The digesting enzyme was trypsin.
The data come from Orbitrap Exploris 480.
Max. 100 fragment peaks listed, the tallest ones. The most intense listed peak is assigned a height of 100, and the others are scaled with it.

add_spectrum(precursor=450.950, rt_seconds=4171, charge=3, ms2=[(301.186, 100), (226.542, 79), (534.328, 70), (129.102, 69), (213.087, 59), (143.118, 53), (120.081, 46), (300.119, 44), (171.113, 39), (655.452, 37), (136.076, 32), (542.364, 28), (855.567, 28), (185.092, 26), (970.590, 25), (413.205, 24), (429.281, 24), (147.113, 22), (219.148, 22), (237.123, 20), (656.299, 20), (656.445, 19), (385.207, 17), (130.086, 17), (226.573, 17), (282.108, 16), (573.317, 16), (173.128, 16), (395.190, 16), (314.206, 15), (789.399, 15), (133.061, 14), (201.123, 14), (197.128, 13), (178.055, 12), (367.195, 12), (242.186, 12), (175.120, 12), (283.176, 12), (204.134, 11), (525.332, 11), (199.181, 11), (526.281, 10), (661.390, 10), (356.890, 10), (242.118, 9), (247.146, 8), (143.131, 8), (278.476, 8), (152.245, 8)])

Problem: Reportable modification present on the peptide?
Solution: No.

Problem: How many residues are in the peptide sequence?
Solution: 13 residues long.

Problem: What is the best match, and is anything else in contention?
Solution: IGIPDSILLKPGK 99%

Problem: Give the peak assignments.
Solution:
129.10  y1-18
130.09  y1-17
143.12  a2
147.11  y1
171.11  b2
204.13  y2
282.11  int(PDS-18)
283.18  y3-18
300.12  int(PDS)
301.19  y3
314.21  int(SIL)
413.21  int(IPDS)
429.28  y4
525.33  y5-17
534.33  y10^2
542.36  y5
655.45  y6
855.57  y8
970.59  y9